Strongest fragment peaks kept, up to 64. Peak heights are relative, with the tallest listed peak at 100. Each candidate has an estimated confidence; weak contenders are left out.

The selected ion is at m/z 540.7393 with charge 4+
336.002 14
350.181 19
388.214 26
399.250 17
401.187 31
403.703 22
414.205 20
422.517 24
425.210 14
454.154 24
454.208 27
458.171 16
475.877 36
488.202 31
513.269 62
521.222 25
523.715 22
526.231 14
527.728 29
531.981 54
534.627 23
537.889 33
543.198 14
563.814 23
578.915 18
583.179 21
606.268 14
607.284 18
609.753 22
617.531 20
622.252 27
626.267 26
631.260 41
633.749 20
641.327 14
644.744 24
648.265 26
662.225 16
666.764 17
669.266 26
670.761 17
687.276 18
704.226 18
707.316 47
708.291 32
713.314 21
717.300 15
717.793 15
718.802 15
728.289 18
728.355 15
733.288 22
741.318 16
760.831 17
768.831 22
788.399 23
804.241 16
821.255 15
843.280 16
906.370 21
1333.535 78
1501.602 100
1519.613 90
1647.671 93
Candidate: VDNALQSGNSQESVTEQDSK and an aluminium ion in place of three protons (+23.958 Da), position not fixed by the fragments - 40%
Observed mass: 2158.928 Da
Ion assignments: y7++ = 403.703, b5 = 513.269, y9++ = 523.715, y5 = 606.268, y11-H2O++ = 622.252, y11++ = 631.260, b6 = 641.327, y6 = 707.316, b7 = 728.355, y14-H2O = 1501.602, y14 = 1519.613, y15 = 1647.671

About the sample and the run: Enzyme used for proteolysis: trypsin. Recorded on Q Exactive.